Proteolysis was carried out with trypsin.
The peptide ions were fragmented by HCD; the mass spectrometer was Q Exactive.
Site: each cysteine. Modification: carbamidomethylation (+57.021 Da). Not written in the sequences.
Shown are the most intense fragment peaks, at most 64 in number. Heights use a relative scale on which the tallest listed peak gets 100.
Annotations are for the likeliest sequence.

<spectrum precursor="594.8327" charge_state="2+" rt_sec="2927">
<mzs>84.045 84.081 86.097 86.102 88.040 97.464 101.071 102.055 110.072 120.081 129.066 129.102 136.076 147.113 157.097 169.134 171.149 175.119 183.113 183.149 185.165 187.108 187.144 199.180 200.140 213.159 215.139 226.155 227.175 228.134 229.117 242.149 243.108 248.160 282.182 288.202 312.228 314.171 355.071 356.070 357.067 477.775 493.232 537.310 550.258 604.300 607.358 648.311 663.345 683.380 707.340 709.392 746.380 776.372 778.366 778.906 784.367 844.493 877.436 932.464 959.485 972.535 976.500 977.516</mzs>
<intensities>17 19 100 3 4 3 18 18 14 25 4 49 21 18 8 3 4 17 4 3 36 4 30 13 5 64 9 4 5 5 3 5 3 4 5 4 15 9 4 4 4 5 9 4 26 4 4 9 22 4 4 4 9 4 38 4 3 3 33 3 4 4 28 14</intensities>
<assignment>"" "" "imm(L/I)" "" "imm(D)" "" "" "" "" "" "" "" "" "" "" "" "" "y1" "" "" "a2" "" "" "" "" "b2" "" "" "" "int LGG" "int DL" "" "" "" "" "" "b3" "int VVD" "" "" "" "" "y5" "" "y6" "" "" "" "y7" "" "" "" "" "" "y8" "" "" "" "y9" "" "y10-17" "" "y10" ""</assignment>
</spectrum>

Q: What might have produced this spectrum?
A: {"VLVVDLGGSSSR": "99%"}

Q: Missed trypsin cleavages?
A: Zero missed sites.

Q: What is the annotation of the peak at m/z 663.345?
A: At m/z 663.345 the ion is y7, which denotes the last 7 residues (LGGSSSR), charge 1+.

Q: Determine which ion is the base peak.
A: The peak at m/z 86.097 is assigned to imm(L/I), which represents the immonium ion of leucine or isoleucine.

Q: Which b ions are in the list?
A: b2 and b3.